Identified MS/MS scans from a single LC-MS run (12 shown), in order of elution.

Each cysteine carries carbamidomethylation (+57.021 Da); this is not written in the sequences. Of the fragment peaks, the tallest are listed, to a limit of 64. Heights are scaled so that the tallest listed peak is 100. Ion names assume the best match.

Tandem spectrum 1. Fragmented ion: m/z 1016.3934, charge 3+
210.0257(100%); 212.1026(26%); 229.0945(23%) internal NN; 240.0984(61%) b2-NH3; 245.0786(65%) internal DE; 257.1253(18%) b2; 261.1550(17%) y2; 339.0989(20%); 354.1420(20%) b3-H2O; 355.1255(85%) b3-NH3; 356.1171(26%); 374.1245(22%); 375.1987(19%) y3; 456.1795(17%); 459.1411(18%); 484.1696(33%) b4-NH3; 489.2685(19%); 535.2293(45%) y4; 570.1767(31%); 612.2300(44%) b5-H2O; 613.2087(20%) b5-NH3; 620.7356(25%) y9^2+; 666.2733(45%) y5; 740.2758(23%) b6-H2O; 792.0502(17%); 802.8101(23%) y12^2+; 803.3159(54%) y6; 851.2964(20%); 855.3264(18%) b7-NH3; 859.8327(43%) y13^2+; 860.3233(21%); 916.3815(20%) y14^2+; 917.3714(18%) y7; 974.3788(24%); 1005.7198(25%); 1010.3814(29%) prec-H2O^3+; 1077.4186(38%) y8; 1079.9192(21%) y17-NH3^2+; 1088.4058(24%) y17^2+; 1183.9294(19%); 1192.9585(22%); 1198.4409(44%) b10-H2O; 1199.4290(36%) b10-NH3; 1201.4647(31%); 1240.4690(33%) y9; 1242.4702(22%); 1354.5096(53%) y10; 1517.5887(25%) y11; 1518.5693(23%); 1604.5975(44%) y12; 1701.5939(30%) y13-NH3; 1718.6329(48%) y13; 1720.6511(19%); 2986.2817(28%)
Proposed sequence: QQDEEQNNDDINSYNYCNHMCNNK (99%)

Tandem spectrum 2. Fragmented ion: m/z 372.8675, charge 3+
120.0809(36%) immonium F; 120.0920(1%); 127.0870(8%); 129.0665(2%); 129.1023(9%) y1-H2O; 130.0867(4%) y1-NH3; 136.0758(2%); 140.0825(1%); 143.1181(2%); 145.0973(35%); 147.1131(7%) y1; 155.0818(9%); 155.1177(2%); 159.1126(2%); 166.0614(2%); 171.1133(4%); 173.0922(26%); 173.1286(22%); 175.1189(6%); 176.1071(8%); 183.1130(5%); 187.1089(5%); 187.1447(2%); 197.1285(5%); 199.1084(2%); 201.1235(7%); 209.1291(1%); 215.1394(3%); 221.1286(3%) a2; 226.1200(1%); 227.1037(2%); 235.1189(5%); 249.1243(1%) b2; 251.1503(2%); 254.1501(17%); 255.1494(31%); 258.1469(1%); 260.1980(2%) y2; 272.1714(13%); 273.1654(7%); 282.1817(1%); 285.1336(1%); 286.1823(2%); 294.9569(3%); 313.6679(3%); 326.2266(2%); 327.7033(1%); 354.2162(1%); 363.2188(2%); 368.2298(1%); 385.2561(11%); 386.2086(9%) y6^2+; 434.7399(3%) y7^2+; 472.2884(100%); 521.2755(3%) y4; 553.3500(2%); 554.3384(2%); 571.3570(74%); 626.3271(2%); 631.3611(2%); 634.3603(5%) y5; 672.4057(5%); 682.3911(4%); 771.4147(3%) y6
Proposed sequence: FTPHLTCIK (90%)

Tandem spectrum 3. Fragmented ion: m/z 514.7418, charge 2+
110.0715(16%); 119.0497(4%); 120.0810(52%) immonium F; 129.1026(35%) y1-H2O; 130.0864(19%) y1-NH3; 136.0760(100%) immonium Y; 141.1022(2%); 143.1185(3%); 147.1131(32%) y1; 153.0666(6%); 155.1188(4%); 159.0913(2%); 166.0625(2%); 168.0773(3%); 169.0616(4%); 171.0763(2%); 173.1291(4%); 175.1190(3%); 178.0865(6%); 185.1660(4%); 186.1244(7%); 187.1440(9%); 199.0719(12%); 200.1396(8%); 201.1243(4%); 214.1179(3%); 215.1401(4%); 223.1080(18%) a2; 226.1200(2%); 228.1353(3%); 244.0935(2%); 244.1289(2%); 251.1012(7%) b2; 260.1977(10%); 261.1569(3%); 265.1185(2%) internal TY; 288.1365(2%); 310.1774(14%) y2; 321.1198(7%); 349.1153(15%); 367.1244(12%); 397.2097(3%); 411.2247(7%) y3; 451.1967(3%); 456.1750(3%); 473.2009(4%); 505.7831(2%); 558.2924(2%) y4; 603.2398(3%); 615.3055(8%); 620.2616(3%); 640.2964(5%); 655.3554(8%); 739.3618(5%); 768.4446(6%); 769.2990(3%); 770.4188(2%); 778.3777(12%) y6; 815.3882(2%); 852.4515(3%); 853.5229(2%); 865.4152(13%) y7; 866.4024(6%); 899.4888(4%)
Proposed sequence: YSYGFTYK (99%)

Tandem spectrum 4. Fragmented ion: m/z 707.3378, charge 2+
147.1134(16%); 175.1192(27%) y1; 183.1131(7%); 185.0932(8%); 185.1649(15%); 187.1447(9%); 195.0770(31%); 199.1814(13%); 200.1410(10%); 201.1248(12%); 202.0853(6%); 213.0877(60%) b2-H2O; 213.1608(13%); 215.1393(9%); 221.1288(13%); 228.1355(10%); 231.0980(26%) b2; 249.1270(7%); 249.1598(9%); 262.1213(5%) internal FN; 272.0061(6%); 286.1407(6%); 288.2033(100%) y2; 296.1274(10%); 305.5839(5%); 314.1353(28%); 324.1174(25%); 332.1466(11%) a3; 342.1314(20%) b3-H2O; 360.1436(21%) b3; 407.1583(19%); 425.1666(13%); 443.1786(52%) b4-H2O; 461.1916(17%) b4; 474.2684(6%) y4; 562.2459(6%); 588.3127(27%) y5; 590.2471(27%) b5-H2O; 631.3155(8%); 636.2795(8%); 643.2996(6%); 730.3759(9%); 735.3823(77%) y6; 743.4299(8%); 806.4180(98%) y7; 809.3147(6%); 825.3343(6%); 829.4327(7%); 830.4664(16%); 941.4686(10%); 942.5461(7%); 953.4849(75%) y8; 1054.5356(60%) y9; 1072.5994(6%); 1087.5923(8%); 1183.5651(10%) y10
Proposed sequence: [+42.0106]-STETFAFNADIR (99%)

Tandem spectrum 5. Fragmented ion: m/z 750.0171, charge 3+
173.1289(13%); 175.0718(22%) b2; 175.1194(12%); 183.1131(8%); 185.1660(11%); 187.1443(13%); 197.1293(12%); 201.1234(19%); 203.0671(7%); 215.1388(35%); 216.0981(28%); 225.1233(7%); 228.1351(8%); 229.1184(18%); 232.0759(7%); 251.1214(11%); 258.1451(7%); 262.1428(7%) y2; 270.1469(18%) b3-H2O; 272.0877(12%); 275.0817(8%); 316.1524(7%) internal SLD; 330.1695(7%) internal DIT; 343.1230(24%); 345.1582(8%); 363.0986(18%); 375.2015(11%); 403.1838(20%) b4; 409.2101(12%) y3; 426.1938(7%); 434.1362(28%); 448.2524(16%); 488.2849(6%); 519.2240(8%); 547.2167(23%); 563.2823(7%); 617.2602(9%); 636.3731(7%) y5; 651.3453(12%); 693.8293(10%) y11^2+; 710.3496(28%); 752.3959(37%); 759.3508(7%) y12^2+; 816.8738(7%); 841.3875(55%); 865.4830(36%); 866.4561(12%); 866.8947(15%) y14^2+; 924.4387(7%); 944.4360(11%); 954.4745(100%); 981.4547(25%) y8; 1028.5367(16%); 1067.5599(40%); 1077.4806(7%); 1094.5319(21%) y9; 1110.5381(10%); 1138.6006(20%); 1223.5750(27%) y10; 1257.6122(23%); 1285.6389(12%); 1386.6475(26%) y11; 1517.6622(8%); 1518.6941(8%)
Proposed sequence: SSLDITNMYELDDDKVFDK (99%)
Another precursor seems to contribute: SDCAIIMFDVSSR (2+), giving y1 175.1194, b2 203.0671, b3 363.0986, b4 434.1362, y4 448.2524, b5 547.2167, y5 563.2823, y6 710.3496, y7 841.3875, y8 954.4745, y9 1067.5599, y10 1138.6006

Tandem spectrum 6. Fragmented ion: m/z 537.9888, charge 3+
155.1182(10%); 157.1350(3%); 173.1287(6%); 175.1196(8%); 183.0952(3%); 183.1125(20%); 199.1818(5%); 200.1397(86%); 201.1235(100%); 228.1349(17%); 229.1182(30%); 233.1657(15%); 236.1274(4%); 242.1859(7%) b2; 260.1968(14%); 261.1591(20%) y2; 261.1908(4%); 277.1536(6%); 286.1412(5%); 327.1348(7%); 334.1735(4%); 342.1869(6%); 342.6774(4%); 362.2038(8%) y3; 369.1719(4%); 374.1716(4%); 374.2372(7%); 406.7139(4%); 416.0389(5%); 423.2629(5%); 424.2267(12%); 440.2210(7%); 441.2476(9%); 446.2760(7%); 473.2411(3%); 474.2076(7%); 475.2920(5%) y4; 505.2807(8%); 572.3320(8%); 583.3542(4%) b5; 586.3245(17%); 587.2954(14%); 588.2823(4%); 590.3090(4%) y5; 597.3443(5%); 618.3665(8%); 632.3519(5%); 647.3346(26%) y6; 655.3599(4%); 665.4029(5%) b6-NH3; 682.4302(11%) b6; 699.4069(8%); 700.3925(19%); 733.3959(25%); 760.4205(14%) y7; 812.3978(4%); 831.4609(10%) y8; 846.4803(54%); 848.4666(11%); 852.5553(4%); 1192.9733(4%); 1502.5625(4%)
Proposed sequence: LKPPFVVALGDLTNK (99%)
Another precursor seems to contribute: NILDIMNIK (2+), giving b2 228.1349, y2 260.1968, y3 374.2372, y4 505.2807, y5 618.3665, y6 733.3959, y7 846.4803

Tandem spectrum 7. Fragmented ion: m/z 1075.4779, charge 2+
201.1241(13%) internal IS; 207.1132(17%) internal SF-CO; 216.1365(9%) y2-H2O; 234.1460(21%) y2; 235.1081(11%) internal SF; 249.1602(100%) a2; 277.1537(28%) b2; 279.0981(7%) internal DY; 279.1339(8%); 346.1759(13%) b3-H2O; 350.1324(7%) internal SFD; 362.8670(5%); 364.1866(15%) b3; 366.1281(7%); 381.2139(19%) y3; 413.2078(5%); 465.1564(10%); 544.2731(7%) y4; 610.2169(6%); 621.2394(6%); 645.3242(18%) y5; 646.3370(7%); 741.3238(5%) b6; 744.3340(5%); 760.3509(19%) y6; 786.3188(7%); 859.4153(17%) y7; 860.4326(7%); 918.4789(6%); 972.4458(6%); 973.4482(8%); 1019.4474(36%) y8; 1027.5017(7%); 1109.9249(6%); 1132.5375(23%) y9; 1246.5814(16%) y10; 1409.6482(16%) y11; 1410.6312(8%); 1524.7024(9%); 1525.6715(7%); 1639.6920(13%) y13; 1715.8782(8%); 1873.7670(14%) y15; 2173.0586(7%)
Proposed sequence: YISFDDYNLCVDTYFSK (99%)

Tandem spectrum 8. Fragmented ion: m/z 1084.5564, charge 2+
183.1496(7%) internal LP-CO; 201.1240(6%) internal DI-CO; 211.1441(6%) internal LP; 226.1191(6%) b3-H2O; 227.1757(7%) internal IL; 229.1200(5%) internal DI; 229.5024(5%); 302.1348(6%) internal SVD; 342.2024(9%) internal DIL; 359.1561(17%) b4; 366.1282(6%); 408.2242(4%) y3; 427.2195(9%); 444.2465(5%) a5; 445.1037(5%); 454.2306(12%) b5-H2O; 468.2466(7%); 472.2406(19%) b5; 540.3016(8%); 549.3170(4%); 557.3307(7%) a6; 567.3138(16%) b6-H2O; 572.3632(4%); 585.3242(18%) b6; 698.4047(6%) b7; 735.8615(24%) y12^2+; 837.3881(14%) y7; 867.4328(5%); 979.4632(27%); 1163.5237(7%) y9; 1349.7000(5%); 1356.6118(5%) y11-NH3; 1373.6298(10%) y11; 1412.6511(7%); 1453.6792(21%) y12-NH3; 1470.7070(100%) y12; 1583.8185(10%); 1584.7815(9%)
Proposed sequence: GSVDILLPPIYYNSNNNFK (90%)

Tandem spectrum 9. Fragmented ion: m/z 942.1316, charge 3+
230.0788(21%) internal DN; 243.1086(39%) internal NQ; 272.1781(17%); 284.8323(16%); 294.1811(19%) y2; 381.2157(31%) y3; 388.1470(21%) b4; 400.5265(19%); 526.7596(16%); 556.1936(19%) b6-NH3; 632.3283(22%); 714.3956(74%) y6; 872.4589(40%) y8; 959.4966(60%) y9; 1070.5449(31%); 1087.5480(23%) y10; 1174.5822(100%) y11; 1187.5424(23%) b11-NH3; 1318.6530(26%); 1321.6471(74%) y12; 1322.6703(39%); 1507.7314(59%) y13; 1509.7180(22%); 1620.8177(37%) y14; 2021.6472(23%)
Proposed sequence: ADNSANLNQYLLWFSQSGTPHVSFK (90%)

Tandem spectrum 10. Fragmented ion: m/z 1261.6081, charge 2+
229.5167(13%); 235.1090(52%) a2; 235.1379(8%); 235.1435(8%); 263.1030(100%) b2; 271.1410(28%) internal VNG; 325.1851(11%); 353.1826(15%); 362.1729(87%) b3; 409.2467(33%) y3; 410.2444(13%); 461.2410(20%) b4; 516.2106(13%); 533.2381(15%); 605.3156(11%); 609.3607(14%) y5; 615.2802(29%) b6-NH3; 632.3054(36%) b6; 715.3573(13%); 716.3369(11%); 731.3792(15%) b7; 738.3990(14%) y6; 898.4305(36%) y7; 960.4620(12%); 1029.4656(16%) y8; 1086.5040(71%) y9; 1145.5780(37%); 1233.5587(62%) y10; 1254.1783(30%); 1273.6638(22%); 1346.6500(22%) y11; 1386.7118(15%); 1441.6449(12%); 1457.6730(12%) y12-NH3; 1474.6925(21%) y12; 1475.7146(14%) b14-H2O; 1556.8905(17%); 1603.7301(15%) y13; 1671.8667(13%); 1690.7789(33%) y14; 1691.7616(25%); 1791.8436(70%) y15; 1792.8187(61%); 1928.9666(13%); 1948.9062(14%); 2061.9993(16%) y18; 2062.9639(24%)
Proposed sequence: DFVVNGVTSEQLFGMCESLYVK (99%)

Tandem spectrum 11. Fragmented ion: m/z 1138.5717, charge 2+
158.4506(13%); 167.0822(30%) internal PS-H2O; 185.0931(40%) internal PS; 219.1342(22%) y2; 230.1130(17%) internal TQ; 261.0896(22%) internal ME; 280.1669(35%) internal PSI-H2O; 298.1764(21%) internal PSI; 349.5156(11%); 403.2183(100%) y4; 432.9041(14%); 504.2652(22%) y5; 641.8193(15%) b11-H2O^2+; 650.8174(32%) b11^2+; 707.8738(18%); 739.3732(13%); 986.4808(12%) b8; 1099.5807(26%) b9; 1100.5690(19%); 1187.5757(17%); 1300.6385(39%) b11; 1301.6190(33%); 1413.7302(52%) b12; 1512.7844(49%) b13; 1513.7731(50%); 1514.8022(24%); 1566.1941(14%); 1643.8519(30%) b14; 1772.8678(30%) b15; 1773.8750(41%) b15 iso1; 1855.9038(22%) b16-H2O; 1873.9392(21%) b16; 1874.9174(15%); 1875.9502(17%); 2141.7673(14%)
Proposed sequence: ILTQMFDHLSNIVMETPSIS (90%)

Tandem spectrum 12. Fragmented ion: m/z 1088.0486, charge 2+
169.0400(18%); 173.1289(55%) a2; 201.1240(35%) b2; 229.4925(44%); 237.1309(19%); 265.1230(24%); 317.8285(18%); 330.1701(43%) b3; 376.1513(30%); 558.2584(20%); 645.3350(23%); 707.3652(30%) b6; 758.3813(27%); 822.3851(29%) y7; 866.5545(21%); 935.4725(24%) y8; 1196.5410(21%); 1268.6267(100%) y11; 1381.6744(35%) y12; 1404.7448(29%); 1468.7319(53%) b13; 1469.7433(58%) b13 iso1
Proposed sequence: TVEYTLSIGEFLDADNIFK (90%)

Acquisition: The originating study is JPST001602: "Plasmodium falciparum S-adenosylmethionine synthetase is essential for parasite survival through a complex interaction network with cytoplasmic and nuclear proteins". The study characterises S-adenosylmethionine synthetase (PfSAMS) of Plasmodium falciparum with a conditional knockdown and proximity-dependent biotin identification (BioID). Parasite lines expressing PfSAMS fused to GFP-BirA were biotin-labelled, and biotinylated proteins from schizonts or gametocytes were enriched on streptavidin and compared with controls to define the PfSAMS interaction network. Biotin labelling (50 µM); streptavidin bead enrichment; SP3 tryptic digestion; nanoLC on HSS-T3 C18 with a 40-min gradient; Orbitrap Exploris 480 positive-mode DDA Top10; label-free quantification in MaxQuant; three technical replicates. Sample conditions: organism: Plasmodium falciparum; strain: NF54; extract: streptavidin pull-down of biotinylated proteins; method: nanoLC-MS/MS Orbitrap Exploris 480 DDA positive mode. Digestion protease: trypsin. Fragmentation = HCD.